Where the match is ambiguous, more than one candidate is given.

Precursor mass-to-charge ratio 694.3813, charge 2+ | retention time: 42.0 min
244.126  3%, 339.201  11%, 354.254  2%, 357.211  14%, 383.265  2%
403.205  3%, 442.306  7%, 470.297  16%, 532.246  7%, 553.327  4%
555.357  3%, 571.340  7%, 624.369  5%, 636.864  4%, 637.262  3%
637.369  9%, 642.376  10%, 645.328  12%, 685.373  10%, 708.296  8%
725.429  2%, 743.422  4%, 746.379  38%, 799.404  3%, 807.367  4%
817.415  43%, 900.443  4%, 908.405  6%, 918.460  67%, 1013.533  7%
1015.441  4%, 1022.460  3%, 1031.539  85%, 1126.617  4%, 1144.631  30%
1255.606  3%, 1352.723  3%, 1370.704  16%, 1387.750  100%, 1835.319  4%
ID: DKILTATIENNR [near certain]
Modifications: none | Elemental formula: C58H102N18O21 | Calculated monoisotopic mass: 1386.7467 Da | Precursor error: +1.0 ppm | Matched intensity: 87% | Bond coverage: 9 of 11 | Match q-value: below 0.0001 | From protein: Keratin, type I cytoskeletal 13 (KRT13, P13646) | Position in protein: 164-175 | Taxon: Homo sapiens | Residues whose order the peaks leave open: N10-R12
Identified fragments:
mz,ion
403.205,y3
532.246,y4
645.328,y5
746.379,y6
817.415,y7
918.460,y8
1031.539,y9
1144.631,y10
636.864,y11(2+)
244.126,b2
357.211,b3
470.297,b4
571.340,b5
642.376,b6
743.422,b7
799.404,y7-H2O
900.443,y8-H2O
1013.533,y9-H2O
1126.617,y10-H2O
339.201,b3-H2O
553.327,b5-H2O
624.369,b6-H2O
725.429,b7-H2O
685.373,parent-H2O(2+)
1387.750,parent

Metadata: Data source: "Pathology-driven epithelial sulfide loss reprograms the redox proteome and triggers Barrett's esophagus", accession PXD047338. The sample is from Homo sapiens. Sample conditions: material: esophageal biopsy. Proteins were cut into peptides with trypsin. Mass spectrometer used: timsTOF Pro 2.